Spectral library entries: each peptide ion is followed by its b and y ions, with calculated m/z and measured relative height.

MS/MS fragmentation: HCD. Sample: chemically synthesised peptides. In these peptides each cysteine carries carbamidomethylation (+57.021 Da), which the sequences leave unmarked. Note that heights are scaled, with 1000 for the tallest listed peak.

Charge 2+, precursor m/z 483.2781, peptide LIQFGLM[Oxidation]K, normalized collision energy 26
147.113=30 (y1)
227.175=380 (b2)
294.148=90 (y2)
355.234=140 (b3)
370.194=120 (y6²⁺)
407.232=30 (y3)
426.736=70 (y7²⁺)
464.254=230 (y4)
502.302=10 (b4)
611.322=500 (y5)
739.381=1000 (y6)
852.465=140 (y7)

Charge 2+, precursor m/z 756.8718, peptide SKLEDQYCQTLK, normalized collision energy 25
147.113=220 (y1)
216.134=870 (b2)
260.197=160 (y2)
329.218=340 (b3)
361.245=170 (y3)
458.261=300 (b4)
489.303=110 (y4)
573.288=700 (b5)
576.753=10 (b9²⁺)
627.277=100 (b10²⁺)
649.334=290 (y5)
683.819=30 (b11²⁺)
701.346=90 (b6)
713.356=180 (y11²⁺)
812.397=350 (y6)
864.410=120 (b7)
940.456=670 (y7)
1024.440=70 (b8)
1055.483=580 (y8)
1152.499=90 (b9)
1184.525=660 (y9)
1253.547=120 (b10)
1297.609=1000 (y10)
1366.631=170 (b11)

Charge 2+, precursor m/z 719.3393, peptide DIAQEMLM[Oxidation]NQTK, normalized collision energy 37
147.113=260 (y1)
229.118=1000 (b2)
248.160=240 (y2)
300.155=190 (b3)
376.219=170 (y3)
428.214=70 (b4)
490.262=380 (y4)
557.257=80 (b5)
637.297=350 (y5)
750.381=290 (y6)
881.422=240 (y7)
1010.465=210 (y8)

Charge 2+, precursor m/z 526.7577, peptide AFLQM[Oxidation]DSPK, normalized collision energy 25
147.113=20 (y1)
219.113=860 (b2)
244.166=160 (y2)
331.198=100 (y3)
332.197=180 (b3)
361.163=70 (y6²⁺)
417.705=1000 (y7²⁺)
446.225=70 (y4)
460.255=30 (b4)
491.239=370 (y8²⁺)
593.260=280 (y5)
607.291=20 (b5)
721.319=690 (y6)
722.318=180 (b6)
809.350=40 (b7)
834.403=1000 (y7)
981.471=20 (y8)

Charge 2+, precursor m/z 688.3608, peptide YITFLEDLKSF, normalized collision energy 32
166.086=590 (y1)
253.118=350 (y2)
277.155=1000 (b2)
378.202=410 (b3)
381.213=610 (y3)
494.297=330 (y4)
609.324=230 (y5)
738.367=290 (y6)
851.451=470 (y7)
998.519=280 (y8)
1099.567=640 (y9)

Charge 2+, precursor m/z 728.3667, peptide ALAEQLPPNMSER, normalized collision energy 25
185.128=30 (b2)
256.166=40 (b3)
385.208=40 (b4)
391.194=10 (y3)
415.695=40 (y7²⁺)
513.267=140 (b5)
626.351=190 (b6)
723.404=10 (b7)
733.330=30 (y6)
830.383=1000 (y7)
943.467=130 (y8)
1071.525=40 (y9)
1200.568=30 (y10)
1271.605=20 (y11)

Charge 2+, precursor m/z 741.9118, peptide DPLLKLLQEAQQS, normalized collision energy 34
106.050=90 (y1)
213.087=260 (b2)
234.108=690 (y2)
326.171=1000 (b3)
362.167=140 (y3)
433.204=60 (y4)
439.255=530 (b4)
461.292=70 (b8²⁺)
525.813=250 (b9²⁺)
561.332=140 (b10²⁺)
562.247=30 (y5)
567.350=140 (b5)
625.361=60 (b11²⁺)
680.434=360 (b6)
689.390=50 (b12²⁺)
690.305=50 (y6)
793.518=340 (b7)
916.473=10 (y8)
921.577=170 (b8)
1044.568=80 (y9)
1050.619=150 (b9)
1121.656=200 (b10)
1157.652=40 (y10)
1249.715=100 (b11)

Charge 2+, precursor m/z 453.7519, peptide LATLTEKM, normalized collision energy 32
150.058=360 (y1)
185.128=960 (b2)
278.153=1000 (y2)
286.176=240 (b3)
407.196=310 (y3)
508.244=960 (y4)
621.328=390 (y5)
722.375=870 (y6)
793.412=540 (y7)

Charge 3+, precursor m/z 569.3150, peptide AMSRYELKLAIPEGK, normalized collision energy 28
147.113=320 (y1)
204.134=800 (y2)
272.160=20 (y5²⁺)
290.117=10 (b3)
333.177=40 (y3)
364.221=70 (y7²⁺)
369.666=70 (b6²⁺)
426.208=40 (b7²⁺)
428.269=220 (y8²⁺)
430.230=1000 (y4)
446.218=30 (b4)
484.811=380 (y9²⁺)
490.255=210 (b8²⁺)
543.314=300 (y5)
546.797=590 (b9²⁺)
582.316=280 (b10²⁺)
609.281=40 (b5)
614.351=670 (y6)
638.858=250 (b11²⁺)
687.384=40 (b12²⁺)
727.435=700 (y7)
738.324=440 (b6)
751.905=300 (b13²⁺)
780.416=120 (b14²⁺)
851.408=600 (b7)
855.530=70 (y8)
979.503=110 (b8)
1276.708=20 (b11)